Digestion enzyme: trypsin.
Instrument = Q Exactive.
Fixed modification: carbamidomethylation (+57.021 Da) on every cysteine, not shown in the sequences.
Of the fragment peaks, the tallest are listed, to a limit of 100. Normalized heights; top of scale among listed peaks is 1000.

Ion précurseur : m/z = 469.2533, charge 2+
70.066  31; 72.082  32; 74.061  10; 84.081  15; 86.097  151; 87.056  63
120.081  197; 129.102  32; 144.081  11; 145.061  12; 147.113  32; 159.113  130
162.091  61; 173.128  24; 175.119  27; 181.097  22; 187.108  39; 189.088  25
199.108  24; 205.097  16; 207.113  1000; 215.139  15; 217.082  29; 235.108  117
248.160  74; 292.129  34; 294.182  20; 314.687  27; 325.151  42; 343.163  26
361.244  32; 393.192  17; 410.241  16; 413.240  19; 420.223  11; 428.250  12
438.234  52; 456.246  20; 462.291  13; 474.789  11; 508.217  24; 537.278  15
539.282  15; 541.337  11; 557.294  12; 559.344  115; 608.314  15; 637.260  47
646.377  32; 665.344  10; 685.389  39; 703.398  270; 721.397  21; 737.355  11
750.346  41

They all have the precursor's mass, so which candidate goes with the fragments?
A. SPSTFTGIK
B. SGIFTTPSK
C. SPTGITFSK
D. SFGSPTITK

Candidate D.

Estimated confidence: confident
Peak identities:
* 70.066 = imm(P)
* 74.061 = imm(T)
* 84.081 = imm(K-NH3)
* 86.097 = imm(L/I)
* 120.081 = imm(F)
* 129.102 = y1-H2O
* 145.061 = int GS
* 147.113 = y1
* 181.097 = int PT-H2O
* 199.108 = int PT
* 205.097 = int FG
* 207.113 = a2
* 215.139 = int TI
* 235.108 = b2
* 248.160 = y2
* 292.129 = b3
* 314.687 = y6-H2O++
* 343.163 = int GSPT
* 361.244 = y3
* 413.240 = int PTIT
* 462.291 = y4
* 541.337 = y5-H2O
* 559.344 = y5
* 646.377 = y6
* 685.389 = y7-H2O
* 703.398 = y7